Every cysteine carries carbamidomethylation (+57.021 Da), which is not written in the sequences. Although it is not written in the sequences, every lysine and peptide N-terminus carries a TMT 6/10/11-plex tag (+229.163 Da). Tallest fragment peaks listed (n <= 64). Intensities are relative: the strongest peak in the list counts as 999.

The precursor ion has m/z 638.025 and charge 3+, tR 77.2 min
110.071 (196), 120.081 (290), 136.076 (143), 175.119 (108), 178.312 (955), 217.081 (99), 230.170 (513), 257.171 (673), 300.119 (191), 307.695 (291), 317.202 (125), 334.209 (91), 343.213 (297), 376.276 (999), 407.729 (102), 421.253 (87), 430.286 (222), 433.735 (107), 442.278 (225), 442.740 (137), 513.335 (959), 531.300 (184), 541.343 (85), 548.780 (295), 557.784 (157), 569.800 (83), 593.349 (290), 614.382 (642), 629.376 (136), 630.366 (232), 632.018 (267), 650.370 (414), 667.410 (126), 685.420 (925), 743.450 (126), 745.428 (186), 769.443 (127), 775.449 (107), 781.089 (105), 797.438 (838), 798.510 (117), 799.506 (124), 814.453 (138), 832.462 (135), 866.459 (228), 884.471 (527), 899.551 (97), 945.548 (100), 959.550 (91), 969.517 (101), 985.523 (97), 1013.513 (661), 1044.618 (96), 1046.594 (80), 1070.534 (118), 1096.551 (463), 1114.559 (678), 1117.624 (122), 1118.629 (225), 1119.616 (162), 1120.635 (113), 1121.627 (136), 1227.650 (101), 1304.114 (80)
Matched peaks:
376.28 → y1 +K
513.34 → y2 +H
257.17 → y2++
614.38 → y3 +T
307.70 → y3++
685.42 → y4 +A
343.21 → y4++
798.51 → y5 +I
899.55 → y6 +T
317.20 → b1 +S
430.29 → b2 +I
593.35 → b3 +Y
650.37 → b4 +G
797.44 → b5 +F
884.47 → b6 +S
1013.51 → b7 +E
1114.56 → b8 +T
1227.65 → b9 +I
667.41 → y4-H2O
334.21 → y4-H2O++
866.46 → b6-H2O
1096.55 → b8-H2O
769.44 → a5
985.52 → a7
632.02 → precursor-H2O+++
217.08 → internal SE
110.07 → immonium H
120.08 → immonium F
136.08 → immonium Y
230.17 → intact tag
Proposed peptides:
* SIYGFSETIATHK | almost certain, 99%
Modifications: only the fixed ones
Elemental formula: C82[13C]8H140N18[15N]2O25
Calculated monoisotopic mass: 1911.0508 Da
Explained intensity: 68%
Bonds covered: 12 of 12
Order taken from the database: none

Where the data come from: Taxon: Arabidopsis thaliana. Sample details: strain: Col-4; material: seedlings; genotype: wild type; medium: half-strength Murashige and Skoog, 1% sucrose, agar; fraction: 5. Protease for the digest: trypsin. Measured on Orbitrap Fusion Lumos (HCD).